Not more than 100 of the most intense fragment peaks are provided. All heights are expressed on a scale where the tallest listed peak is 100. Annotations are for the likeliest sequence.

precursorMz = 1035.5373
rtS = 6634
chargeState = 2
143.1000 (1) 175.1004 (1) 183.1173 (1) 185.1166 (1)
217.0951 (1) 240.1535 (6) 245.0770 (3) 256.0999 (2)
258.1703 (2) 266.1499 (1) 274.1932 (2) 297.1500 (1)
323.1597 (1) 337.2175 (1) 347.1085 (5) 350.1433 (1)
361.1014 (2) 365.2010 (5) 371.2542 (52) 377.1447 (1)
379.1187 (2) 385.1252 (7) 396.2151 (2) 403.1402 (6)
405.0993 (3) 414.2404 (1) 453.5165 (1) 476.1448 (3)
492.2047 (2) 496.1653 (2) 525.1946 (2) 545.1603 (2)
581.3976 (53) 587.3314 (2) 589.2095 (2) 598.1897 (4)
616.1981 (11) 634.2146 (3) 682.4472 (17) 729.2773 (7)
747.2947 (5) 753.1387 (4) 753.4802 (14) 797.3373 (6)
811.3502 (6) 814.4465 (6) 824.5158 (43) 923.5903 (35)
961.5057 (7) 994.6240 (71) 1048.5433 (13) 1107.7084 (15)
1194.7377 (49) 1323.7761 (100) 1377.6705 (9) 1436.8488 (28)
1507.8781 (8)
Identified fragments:
245.0770,int(DE)
403.1402,b4
476.1448,int(DEC[Carbamidomethyl]A)
545.1603,b5-H2O
581.3976,y5
616.1981,b6-H2O
634.2146,b6
682.4472,y6
729.2773,b7-H2O
747.2947,b7
753.4802,y7
824.5158,y8
923.5903,y9
994.6240,y10
1107.7084,y11
1194.7377,y12
1323.7761,y13
1436.8488,y14
1507.8781,y15
Proposed sequence: GTDEC[Carbamidomethyl]AIESIAVAATPIPK[Methyl]L
Confidence in the match: 0.85
Mods: carbamidomethylation on C5 and methylation on K19
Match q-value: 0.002

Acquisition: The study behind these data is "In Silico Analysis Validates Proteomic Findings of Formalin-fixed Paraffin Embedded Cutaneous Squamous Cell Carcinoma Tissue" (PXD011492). Derived from Homo sapiens. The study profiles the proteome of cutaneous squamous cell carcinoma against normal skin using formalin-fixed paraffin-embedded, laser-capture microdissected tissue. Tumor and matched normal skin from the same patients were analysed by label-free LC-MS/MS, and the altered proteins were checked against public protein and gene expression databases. Experimental condition: material: skin tissue, formalin-fixed paraffin-embedded, laser-capture microdissected; clinical group: cutaneous squamous cell carcinoma tumor. enzyme=trypsin. The instrument in this experiment was LTQ Orbitrap.